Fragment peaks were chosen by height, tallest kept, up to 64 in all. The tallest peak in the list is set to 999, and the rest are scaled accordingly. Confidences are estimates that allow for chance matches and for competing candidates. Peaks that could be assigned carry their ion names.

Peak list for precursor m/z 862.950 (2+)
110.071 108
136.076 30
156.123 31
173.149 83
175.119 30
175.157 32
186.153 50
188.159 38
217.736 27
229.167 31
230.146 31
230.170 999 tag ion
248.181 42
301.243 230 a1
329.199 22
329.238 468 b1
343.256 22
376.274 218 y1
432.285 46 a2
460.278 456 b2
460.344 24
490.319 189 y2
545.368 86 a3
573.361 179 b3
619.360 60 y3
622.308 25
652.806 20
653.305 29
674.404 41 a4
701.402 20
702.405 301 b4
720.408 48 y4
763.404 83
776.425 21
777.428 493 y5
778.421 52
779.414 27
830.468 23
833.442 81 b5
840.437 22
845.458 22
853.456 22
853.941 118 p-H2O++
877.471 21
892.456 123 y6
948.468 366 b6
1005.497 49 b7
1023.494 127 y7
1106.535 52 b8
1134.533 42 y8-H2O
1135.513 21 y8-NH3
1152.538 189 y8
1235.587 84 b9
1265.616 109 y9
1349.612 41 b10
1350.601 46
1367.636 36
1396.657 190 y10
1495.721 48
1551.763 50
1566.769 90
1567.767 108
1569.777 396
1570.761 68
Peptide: [+229.1629]-VMIEMDGTENK[+229.1629] - 99%
Theoretical neutral mass: 1723.8890 Da | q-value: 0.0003 | Protein match: Beta-enolase (ENO3, P07322) | Residues: 93-103 | Taxon: Gallus gallus | Measured neutral mass: 1723.885 Da | Order not shown by the fragments: none

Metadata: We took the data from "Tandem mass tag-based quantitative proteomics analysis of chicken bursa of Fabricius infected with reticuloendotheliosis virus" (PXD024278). The specimen is from Gallus gallus. Experimental condition: strain: specific-pathogen-free chicken; material: bursa of Fabricius; fraction: 5. Digestion enzyme: trypsin. Instrument: Q Exactive Plus; fragmentation: HCD.